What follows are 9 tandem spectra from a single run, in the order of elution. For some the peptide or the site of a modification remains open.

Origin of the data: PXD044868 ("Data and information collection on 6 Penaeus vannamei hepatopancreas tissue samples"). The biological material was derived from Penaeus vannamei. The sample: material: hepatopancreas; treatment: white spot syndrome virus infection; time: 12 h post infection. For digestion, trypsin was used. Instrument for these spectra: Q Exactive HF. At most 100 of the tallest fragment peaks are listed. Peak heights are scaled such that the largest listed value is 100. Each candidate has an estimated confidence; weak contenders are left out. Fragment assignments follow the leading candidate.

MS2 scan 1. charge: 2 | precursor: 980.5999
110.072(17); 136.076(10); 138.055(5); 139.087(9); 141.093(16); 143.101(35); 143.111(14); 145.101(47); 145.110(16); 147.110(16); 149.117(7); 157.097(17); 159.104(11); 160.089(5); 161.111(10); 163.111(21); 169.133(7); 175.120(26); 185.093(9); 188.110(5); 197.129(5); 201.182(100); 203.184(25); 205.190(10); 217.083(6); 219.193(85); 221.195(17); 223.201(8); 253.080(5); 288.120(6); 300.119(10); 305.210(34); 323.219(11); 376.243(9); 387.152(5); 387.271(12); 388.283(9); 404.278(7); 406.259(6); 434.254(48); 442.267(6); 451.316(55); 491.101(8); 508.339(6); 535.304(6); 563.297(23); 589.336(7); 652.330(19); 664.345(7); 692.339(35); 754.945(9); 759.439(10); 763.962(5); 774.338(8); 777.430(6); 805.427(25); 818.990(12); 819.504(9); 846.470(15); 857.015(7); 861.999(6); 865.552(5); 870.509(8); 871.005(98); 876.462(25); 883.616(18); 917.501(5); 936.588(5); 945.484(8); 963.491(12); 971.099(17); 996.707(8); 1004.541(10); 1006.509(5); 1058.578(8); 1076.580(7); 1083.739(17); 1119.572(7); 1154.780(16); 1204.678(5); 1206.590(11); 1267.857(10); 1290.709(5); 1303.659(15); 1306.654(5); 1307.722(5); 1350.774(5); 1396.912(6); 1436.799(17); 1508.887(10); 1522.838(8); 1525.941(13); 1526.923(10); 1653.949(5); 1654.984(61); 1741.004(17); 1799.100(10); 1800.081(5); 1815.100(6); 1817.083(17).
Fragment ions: 451.32 [y1 +K[iTRAQ8plex]] | 883.62 [y2 +K[iTRAQ8plex]] | 996.71 [y3 +L] | 1083.74 [y4 +S] | 1154.78 [y5 +A] | 1267.86 [y6 +L] | 1396.91 [y7 +E] | 1525.94 [y8 +E] | 434.25 [b1 +[iTRAQ8plex]-E] | 563.30 [b2 +E] | 692.34 [b3 +E] | 805.43 [b4 +L] | 876.46 [b5 +A] | 963.49 [b6 +S] | 1076.58 [b7 +L] | 1508.89 [b8 +K[iTRAQ8plex]] | 754.95 [b8++] | 945.48 [b6-H2O] | 1058.58 [b7-H2O] | 406.26 [a1] | 535.30 [a2] | 664.35 [a3] | 777.43 [a4] | 971.10 [parent-H2O++]
Matches:
  [iTRAQ8plex]-EEELASLK[iTRAQ8plex]K[iTRAQ8plex] isolated at M+1, probability 99%
Theoretical neutral mass: 1958.1816 Da
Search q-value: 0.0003

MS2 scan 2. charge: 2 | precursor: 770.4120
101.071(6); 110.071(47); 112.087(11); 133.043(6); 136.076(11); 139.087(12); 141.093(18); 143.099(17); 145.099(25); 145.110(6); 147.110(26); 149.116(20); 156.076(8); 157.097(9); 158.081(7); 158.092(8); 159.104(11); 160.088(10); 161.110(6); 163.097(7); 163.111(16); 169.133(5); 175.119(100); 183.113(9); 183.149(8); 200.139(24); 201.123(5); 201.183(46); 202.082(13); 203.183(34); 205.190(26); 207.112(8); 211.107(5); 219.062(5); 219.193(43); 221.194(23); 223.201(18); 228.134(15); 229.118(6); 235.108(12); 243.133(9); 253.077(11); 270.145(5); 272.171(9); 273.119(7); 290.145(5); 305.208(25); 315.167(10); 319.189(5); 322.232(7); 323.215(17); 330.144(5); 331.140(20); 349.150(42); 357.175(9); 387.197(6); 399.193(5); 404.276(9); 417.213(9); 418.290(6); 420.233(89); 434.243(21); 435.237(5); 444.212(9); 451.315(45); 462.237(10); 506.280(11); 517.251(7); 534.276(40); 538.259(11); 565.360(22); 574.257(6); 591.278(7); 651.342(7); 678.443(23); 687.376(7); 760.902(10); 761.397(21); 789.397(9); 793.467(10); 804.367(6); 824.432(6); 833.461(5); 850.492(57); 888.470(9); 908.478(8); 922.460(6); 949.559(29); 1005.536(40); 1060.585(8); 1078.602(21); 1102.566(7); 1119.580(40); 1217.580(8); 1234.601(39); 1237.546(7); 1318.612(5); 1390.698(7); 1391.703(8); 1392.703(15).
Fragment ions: 175.12 [y1 +R] | 290.15 [y2 +D] | 538.26 [y4 +TF] | 651.34 [y5 +I] | 908.48 [y8 +GTV] | 1005.54 [y9 +P] | 1119.58 [y10 +N] | 420.23 [b1 +[iTRAQ8plex]-D] | 534.28 [b2 +N] | 789.40 [b5 +PGT] | 888.47 [b6 +V] | 158.09 [y1-NH3] | 273.12 [y2-NH3] | 833.46 [y7-H2O] | 1102.57 [y10-NH3] | 517.25 [b2-NH3] | 506.28 [a2] | 760.90 [parent-H2O++] | 761.40 [parent-NH3++] | 112.09 [imm R-NH3] | 305.21 [intact tag]
Matches:
  [iTRAQ8plex]-DNPGTVITFDR isolated at M+1, probability 99%
Theoretical neutral mass: 1537.8043 Da
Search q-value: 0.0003

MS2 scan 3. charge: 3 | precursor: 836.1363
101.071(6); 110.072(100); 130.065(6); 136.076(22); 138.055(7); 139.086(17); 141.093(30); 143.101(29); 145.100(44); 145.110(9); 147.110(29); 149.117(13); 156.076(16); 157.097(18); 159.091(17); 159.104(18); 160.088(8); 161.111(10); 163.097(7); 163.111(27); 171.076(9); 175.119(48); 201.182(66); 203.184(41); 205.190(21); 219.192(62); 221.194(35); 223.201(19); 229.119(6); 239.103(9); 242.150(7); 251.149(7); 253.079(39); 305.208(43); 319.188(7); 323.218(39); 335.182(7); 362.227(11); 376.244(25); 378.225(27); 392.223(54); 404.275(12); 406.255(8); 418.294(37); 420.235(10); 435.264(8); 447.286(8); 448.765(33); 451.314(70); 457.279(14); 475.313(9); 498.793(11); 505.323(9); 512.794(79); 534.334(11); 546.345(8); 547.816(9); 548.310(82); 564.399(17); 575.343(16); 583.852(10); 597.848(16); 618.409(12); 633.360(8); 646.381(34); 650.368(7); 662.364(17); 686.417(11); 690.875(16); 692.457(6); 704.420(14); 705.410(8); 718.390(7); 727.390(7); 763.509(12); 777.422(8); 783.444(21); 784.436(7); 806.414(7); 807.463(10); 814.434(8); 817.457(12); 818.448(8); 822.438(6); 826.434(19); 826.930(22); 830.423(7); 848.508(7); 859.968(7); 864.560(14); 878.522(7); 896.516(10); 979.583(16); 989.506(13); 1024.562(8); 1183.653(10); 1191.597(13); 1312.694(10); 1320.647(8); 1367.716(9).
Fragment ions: 451.31 [y1 +K[iTRAQ8plex]] | 564.40 [y2 +L] | 692.46 [y3 +Q] | 763.51 [y4 +A] | 864.56 [y5 +T] | 979.58 [y6 +N[Deamidated]] | 1183.65 [y8 +GF] | 1312.69 [y9 +E] | 376.24 [b1 +[iTRAQ8plex]-A] | 447.29 [b2 +A] | 575.34 [b3 +Q] | 646.38 [b4 +A] | 783.44 [b5 +H] | 392.22 [b5++] | 896.52 [b6 +L] | 448.77 [b6++] | 512.79 [b7++ +Q] | 548.31 [b8++ +A] | 597.85 [b9++ +V] | 662.36 [b10++ +E] | 690.88 [b11++ +G] | 878.52 [b6-H2O] | 101.07 [imm Q] | 110.07 [imm H]
Matches:
  [iTRAQ8plex]-AAQAHLQAVEGFN[Deamidated]TAQLK[iTRAQ8plex], probability 90%
Theoretical neutral mass: 2505.3801 Da
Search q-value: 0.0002

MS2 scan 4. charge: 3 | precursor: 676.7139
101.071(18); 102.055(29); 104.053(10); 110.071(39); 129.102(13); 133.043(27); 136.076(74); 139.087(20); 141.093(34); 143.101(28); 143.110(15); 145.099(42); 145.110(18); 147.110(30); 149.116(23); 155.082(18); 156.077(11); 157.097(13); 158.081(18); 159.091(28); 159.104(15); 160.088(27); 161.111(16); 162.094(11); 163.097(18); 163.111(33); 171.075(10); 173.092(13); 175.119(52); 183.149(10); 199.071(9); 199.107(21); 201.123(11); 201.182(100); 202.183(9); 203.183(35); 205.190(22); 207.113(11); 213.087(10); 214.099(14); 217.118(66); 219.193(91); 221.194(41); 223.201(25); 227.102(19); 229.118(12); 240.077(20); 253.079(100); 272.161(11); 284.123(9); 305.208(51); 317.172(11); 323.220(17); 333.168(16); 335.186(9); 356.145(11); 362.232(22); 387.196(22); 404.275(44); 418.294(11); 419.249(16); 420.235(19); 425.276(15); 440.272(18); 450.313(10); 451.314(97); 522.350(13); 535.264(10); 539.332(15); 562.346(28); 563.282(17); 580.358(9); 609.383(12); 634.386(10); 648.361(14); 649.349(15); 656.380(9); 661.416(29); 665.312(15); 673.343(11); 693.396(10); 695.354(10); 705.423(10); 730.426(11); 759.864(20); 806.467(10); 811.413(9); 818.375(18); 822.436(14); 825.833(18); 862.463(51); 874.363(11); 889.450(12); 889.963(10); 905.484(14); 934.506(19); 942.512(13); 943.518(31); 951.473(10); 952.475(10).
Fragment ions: 175.12 [y1 +R] | 425.28 [y4++ +ELK[iTRAQ8plex]] | 539.33 [y6++ +VE] | 362.23 [b1 +[iTRAQ8plex]-G] | 693.40 [b4 +MTV] | 822.44 [b5 +E] | 951.47 [b6 +E] | 102.06 [imm E] | 104.05 [imm M] | 952.48 [b6 isotope]
Matches:
  [iTRAQ8plex]-GMTVEEVEELK[iTRAQ8plex]R, probability 30%

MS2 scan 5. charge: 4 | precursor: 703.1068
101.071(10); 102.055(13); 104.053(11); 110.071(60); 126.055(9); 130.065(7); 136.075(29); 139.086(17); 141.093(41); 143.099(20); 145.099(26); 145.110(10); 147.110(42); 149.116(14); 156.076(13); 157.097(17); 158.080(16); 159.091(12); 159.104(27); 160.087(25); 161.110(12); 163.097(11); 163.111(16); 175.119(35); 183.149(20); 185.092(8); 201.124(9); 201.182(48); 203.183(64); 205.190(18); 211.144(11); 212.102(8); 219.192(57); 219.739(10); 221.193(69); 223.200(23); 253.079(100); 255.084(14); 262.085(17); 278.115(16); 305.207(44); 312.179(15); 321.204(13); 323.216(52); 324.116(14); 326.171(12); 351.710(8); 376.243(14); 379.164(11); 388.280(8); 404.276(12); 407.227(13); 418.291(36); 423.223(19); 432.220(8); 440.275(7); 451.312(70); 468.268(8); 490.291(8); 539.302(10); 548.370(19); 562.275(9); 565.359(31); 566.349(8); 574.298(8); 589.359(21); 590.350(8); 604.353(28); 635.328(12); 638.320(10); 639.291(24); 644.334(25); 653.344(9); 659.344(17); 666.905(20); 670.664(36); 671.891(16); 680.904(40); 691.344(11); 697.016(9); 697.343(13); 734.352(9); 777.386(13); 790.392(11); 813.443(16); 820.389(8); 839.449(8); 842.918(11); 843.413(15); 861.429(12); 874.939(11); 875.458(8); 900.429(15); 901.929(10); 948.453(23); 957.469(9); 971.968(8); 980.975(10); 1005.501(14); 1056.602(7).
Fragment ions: 175.12 [y1 +R] | 432.22 [y4 +DAA] | 659.34 [y6 +NI] | 790.39 [y7 +M] | 861.43 [y8 +A] | 948.45 [y9 +S] | 574.30 [b8++] | 653.34 [b10++ +GT] | 874.94 [b15++] | 843.41 [y8-H2O] | 644.33 [b10-H2O++] | 102.06 [imm E] | 104.05 [imm M] | 110.07 [imm H] | 136.08 [imm Y]
Matches:
  [iTRAQ8plex]-SIHYTGPSGTLSGGELSAMNIDAAR, probability 85%
Theoretical neutral mass: 2808.4019 Da
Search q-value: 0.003
Peptide ends: one end was not made by the enzyme

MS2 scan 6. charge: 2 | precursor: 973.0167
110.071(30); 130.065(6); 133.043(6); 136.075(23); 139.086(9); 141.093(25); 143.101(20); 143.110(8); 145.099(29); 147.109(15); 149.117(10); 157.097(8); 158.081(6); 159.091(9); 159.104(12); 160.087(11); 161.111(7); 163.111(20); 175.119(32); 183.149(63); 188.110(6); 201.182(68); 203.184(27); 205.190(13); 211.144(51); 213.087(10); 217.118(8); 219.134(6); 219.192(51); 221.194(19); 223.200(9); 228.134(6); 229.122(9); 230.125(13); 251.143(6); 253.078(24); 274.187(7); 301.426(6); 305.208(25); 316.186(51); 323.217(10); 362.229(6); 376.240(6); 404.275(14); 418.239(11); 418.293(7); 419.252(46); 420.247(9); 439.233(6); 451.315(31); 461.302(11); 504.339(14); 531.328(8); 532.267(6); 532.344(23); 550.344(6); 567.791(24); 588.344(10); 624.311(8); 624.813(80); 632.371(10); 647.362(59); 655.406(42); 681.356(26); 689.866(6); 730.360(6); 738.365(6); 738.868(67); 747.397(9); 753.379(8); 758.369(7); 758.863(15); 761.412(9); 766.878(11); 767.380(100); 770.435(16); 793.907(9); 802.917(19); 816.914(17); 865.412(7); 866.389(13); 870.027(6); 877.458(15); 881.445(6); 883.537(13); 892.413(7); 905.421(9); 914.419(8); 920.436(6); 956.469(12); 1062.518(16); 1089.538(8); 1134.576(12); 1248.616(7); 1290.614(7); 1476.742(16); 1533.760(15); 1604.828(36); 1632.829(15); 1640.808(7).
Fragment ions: 451.32 [y1 +K[iTRAQ8plex]] | 655.41 [y3 +GF] | 770.44 [y4 +N[Deamidated]] | 419.25 [b1 +[iTRAQ8plex]-N] | 532.34 [b2 +L] | 647.36 [b3 +N[Deamidated]] | 761.41 [b4 +N] | 1062.52 [b6 +WD] | 1290.61 [b8 +LN[Deamidated]] | 504.34 [a2] | 159.09 [imm W]
Matches:
  [iTRAQ8plex]-NLN[Deamidated]NWDLN[Deamidated]GFK[iTRAQ8plex], probability 99%
Theoretical neutral mass: 1944.0203 Da

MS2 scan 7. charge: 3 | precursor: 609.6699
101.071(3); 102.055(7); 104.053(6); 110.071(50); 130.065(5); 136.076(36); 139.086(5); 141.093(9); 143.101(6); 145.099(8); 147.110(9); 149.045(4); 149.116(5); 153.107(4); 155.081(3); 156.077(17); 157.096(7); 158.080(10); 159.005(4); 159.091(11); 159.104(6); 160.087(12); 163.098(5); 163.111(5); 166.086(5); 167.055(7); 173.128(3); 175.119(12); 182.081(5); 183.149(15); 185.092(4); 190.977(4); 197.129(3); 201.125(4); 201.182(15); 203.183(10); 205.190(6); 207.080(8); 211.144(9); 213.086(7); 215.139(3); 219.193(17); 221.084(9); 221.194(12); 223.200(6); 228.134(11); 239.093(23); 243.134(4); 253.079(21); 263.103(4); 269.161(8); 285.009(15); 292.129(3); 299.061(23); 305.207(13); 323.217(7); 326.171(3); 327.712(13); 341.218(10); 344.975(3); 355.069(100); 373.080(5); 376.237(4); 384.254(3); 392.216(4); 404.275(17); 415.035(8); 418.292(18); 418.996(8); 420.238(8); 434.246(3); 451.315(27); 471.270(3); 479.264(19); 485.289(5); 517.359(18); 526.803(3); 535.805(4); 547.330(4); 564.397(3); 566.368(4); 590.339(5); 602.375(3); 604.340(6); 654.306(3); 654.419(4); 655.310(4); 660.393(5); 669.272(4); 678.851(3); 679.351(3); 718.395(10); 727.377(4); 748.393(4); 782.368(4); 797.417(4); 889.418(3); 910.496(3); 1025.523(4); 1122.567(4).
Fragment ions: 182.08 [y1 +Y] | 392.22 [y3 +PL] | 404.28 [b1 +[iTRAQ8plex]-V] | 517.36 [b2 +L] | 654.42 [b3 +H] | 327.71 [b3++] | 384.25 [b4++ +L] | 485.29 [b6++ +SD] | 535.81 [b7++ +T] | 604.34 [b8++ +H] | 718.40 [b10++ +LD] | 526.80 [b7-H2O++] | 110.07 [imm H] | 136.08 [imm Y]
Matches:
  [iTRAQ8plex]-VLHLSDTHLDPLY, probability 60%

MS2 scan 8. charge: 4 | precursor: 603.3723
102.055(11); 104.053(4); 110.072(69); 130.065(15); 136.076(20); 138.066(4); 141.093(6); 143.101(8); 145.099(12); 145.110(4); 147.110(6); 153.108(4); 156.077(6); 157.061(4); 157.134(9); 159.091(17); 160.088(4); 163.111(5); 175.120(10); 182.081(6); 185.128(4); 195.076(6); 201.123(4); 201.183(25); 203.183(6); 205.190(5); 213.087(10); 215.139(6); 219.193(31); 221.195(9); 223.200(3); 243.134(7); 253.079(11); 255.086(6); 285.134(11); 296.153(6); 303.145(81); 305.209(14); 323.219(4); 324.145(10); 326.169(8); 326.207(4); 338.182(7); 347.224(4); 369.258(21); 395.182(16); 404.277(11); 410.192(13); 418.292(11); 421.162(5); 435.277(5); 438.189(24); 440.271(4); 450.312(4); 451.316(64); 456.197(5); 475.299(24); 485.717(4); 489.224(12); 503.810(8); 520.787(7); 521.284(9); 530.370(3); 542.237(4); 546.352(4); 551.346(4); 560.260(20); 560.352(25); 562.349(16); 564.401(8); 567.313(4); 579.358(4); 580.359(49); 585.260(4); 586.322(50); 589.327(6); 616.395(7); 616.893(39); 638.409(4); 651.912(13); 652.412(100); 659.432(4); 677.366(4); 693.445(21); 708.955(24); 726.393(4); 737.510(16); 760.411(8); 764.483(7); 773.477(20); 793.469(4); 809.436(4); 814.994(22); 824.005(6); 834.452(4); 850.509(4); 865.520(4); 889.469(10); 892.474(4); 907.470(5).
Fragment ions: 451.32 [y1 +K[iTRAQ8plex]] | 580.36 [y2 +E] | 693.45 [y3 +I] | 347.22 [y3++] | 764.48 [y4 +A] | 865.52 [y5 +T] | 737.51 [b1 +[iTRAQ8plex]-K[iTRAQ8plex]] | 369.26 [b1++] | 475.30 [b3++ +PN[Deamidated]] | 503.81 [b4++ +G] | 560.35 [b5++ +I] | 616.89 [b6++ +L] | 652.41 [b7++ +A] | 708.96 [b8++ +I] | 773.48 [b9++ +E] | 824.01 [b10++ +T] | 562.35 [y2-H2O] | 551.35 [b5-H2O++] | 814.99 [b10-H2O++] | 850.51 [b11-H2O++] | 567.31 [PN[Deamidated]GILA internal] | 102.06 [imm E]
Matches:
  [iTRAQ8plex]-K[iTRAQ8plex]PN[Deamidated]GILAIETAIEK[iTRAQ8plex], probability 98%
Theoretical neutral mass: 2409.4611 Da
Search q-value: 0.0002

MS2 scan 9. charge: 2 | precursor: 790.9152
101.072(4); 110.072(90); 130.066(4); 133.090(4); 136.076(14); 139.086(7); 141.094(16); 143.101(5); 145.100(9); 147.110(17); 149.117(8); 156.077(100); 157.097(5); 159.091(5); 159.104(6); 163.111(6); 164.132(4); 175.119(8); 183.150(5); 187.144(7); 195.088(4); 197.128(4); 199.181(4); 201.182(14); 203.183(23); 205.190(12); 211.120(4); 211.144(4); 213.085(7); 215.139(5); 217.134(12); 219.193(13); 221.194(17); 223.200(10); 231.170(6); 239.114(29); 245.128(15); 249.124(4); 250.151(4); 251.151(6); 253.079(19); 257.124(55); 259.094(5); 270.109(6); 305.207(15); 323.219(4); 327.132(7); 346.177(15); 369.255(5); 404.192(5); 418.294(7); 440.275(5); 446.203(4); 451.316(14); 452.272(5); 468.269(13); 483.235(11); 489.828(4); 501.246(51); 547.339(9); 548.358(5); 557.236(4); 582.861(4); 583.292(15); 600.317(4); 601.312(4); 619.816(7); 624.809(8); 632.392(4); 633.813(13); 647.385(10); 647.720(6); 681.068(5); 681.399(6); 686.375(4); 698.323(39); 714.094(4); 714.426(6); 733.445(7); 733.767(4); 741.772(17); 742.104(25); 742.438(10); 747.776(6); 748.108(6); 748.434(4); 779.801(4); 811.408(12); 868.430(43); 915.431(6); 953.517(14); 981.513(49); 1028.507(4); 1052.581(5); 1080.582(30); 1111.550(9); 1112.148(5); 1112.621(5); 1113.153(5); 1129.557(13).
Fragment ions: 156.08 [y1 +H] | 257.12 [y2 +T] | 404.19 [y3 +F] | 501.25 [y4 +P] | 600.32 [y5 +V] | 468.27 [b1 +[iTRAQ8plex]-Y] | 583.29 [b2 +D] | 698.32 [b3 +D] | 811.41 [b4 +I] | 868.43 [b5 +G] | 981.51 [b6 +L] | 1080.58 [b7 +V] | 239.11 [y2-H2O] | 483.24 [y4-H2O] | 440.28 [a1] | 953.52 [a6] | 1052.58 [a7] | 197.13 [VP internal] | 217.13 [PF-CO internal] | 245.13 [PF internal] | 249.12 [FT internal] | 346.18 [PFT internal] | 110.07 [imm H] | 136.08 [imm Y]
Matches:
  [iTRAQ8plex]-YDDIGLVPFTH, probability 99%
Theoretical neutral mass: 1579.8189 Da
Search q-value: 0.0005
Peptide ends: one end was not made by the enzyme